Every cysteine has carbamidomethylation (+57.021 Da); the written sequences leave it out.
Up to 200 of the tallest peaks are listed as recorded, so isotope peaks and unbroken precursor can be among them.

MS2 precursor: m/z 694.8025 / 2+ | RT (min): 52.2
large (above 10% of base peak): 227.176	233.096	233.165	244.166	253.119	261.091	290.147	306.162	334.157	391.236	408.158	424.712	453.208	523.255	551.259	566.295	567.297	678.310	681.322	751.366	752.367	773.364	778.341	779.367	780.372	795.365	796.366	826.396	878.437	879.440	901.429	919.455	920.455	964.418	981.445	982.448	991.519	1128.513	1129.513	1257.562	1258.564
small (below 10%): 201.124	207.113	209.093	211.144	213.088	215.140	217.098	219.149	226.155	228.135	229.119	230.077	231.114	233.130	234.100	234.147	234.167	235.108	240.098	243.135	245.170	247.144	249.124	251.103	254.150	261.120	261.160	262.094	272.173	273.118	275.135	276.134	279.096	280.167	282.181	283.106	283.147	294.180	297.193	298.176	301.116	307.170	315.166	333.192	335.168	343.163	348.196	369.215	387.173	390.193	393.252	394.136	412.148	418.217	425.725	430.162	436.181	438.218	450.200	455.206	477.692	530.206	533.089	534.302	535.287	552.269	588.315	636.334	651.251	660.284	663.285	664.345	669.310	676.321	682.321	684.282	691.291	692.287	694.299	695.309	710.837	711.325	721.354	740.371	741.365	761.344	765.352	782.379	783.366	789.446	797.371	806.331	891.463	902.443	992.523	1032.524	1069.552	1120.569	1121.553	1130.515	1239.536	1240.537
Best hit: MEFWNDLYDR
Confidence: 0.99
Modified residues: none
Intensity explained: 49%
Cleavages seen: 8 of 9
From protein: Acetylcholinesterase-like isoform X1 (LOC113521607, A0A6J1X1Q8)
Location: 519-528
Order taken from the database: D9-R10
Fragment ions:
  795.365 y6
  981.445 y7
  261.091 b2
  1128.513 y8
  233.096 a2
  566.295 y4
  796.366 y6 iso1
  982.448 y7 iso1
  1129.513 y8 iso1
  681.322 y5
  1257.562 y9
  453.208 y3
  778.341 y6-17
  408.158 b3
  1258.564 y9 iso1
  306.162 int FW-28
  567.297 y4 iso1
  290.147 y2
  964.418 y7-17
  334.157 int FW
  201.124 int DL-28
  1130.515 y8 iso2
  682.321 y5 iso1
  262.094 b2 iso1
  1239.536 y9-18
  1240.537 y9-18 iso1
  234.100 a2 iso1
  230.077 int ND
  797.371 y6 iso2
  251.103 int YD-28
  343.163 int NDL
  273.118 y2-17
  436.181 y3-17
  229.119 int DL
  279.096 int YD

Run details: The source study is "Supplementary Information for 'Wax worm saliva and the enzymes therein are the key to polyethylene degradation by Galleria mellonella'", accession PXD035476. Source organism: Galleria mellonella. Recorded for this sample: material: saliva; time: larva; medium: beeswax. Peptides were produced with trypsin as the protease. The instrument used was Q Exactive HF.